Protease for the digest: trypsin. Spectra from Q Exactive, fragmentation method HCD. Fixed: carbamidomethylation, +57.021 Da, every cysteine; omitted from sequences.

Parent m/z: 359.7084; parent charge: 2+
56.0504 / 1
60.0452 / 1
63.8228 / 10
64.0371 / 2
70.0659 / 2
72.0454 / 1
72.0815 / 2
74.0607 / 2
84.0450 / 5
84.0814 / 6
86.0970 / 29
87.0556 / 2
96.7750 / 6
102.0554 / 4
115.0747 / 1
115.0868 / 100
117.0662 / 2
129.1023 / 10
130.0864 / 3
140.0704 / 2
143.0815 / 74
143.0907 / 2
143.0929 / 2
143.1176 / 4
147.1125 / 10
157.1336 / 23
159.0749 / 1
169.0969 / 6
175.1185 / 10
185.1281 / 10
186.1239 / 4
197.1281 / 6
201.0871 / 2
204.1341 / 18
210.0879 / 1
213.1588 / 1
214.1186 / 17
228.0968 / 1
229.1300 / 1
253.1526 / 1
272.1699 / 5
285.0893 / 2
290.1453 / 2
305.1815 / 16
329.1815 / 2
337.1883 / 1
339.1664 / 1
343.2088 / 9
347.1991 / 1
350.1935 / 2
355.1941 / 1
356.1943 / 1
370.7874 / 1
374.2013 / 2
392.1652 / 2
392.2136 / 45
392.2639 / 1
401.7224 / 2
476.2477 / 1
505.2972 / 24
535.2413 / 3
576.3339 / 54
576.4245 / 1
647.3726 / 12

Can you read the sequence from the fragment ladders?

At charge 2+, a precursor m/z of 359.7084 gives a neutral mass of 717.402 Da.

In the y series, reading runs from the C-terminus and begins at water plus a proton (19.018):
y1 147.1125: +128.0947 = K
y2 204.1341: +57.0216 = G
y3 305.1815: +101.0474 = T
y4 392.2136: +87.0321 = S
y5 505.2972: +113.0836 = L/I
y6 576.3339: +71.0367 = A
y7 647.3726: +71.0387 = A
Subtract the last y ion from the whole peptide (MH+): 71.04 = A

b ions, from the N-terminus, starting at a proton (1.007):
b2 143.0815: +142.0742 = tentatively A + A
b3 214.1186: +71.0371 = A

With a calculated mass of 717.402 Da, AAAISTGK is the matched peptide. Telling L from I takes more than these masses.

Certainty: confident
Annotation: 60.05 = imm S | 74.06 = imm T | 84.08 = imm K-NH3 | 86.10 = imm L/I | 115.09 = a2 | 129.10 = y1-H2O | 130.09 = y1-NH3 | 143.08 = b2 | 147.11 = y1 | 157.13 = internal AI-CO | 159.07 = internal TG | 185.13 = internal AI | 186.12 = a3 | 204.13 = y2 | 214.12 = b3 | 253.15 = y5^2 | 305.18 = y3 | 374.20 = y4-H2O | 392.21 = y4 | 505.30 = y5 | 576.33 = y6 | 647.37 = y7